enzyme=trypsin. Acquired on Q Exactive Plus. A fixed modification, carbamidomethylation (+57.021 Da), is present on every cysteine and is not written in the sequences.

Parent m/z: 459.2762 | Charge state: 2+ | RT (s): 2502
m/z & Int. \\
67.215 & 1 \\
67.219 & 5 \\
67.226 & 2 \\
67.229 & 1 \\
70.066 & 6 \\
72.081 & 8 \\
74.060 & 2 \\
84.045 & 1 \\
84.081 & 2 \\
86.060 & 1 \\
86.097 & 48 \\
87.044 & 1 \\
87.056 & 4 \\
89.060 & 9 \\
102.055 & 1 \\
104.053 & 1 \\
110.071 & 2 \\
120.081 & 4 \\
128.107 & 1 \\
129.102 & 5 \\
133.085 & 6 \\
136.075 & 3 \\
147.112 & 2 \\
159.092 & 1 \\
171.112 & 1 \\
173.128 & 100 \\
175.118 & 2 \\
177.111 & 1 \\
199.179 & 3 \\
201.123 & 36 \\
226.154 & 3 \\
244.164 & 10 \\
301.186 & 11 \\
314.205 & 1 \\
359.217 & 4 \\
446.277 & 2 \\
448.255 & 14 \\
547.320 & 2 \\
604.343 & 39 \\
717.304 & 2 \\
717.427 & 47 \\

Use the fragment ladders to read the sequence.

Precursor: m/z 459.2762; charge: 2+; neutral mass: 916.538 Da.

y-ion ladder, read starting at the C-terminus, from H2O plus a proton (19.018):
y1 147.112: +128.094 = K
y2 244.164: +97.052 = P
y3 301.186: +57.022 = G
y4 448.255: +147.069 = F
y5 547.320: +99.065 = V
y6 604.343: +57.023 = G
y7 717.427: +113.084 = L/I
Delta mass, final y ion to intact peptide (MH+): 200.12 = a gap, perhaps L/I + S, or T + V

b fragments, read from the N-terminus, starting with one proton (1.007):
b2 201.123: +200.116 = a gap, perhaps L/I + S, or T + V
b3 314.205: +113.082 = L/I

From these steps alone: [200.116]LGVFGPK. L = Leu or Ile.

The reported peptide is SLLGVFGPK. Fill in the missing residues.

Gap 200.116 -> SL (200.116)
The peptide's calculated mass is 916.538 Da.

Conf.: 99%
Annotation: 70.066 (imm(P)) | 72.081 (imm(V)) | 84.081 (imm(K-NH3)) | 86.097 (imm(L/I)) | 120.081 (imm(F)) | 129.102 (y1-H2O) | 147.112 (y1) | 171.112 (int LG) | 173.128 (a2) | 201.123 (b2) | 226.154 (y2-H2O) | 244.164 (y2) | 301.186 (y3) | 314.205 (b3) | 359.217 (y7^2) | 448.255 (y4) | 547.320 (y5) | 604.343 (y6) | 717.427 (y7)